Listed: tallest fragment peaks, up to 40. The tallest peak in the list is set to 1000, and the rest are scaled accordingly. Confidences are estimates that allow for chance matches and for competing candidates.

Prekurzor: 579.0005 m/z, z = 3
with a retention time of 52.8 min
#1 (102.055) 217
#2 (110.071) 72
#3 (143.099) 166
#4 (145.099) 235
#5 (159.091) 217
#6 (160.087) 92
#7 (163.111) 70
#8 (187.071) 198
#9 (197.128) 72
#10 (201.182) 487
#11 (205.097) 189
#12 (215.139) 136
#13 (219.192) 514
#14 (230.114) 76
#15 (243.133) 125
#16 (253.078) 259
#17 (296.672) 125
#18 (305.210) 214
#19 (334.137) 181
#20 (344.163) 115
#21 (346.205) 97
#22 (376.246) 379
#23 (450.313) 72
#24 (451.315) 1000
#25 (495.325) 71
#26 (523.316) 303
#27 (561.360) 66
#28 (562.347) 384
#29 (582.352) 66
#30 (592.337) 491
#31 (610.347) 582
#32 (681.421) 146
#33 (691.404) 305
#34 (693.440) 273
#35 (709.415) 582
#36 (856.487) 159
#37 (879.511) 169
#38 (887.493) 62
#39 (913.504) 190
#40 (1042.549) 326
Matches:
  [iTRAQ8plex]-AFSVFGELEK[iTRAQ8plex] | 99%
PTMs: an iTRAQ 8-plex tag on the N-terminus and an iTRAQ 8-plex tag on K10
Formula: C67[13C]14H127N17[15N]2O22
Error: -1.0 ppm
Cleavages seen: 8 of 9
Protein match: Hrp65 protein (C7M84_020310, A0A423SCI3)
Protein positions: 129-138
Protein's organism: Penaeus vannamei
Observed mass: 1733.980 Da
Marked peaks:
102.055: immonium E
187.071: int. GE
205.097: int. FG
215.139: int. EL-CO
243.133: int. EL
305.210: intact tag
334.137: int. FGE
376.246: b1
451.315: y1
495.325: a2
523.316: b2
562.347: y2-H2O
582.352: a3
592.337: b3-H2O
610.347: b3
681.421: a4
691.404: b4-H2O
693.440: y3
709.415: b4
856.487: b5
879.511: y5
913.504: b6
1042.549: b7

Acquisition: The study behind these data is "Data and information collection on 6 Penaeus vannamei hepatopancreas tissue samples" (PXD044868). The sample originates from Penaeus vannamei. Sample conditions: material: hepatopancreas; treatment: white spot syndrome virus infection; time: 12 h post infection. For digestion, trypsin was used. Instrument: Q Exactive HF.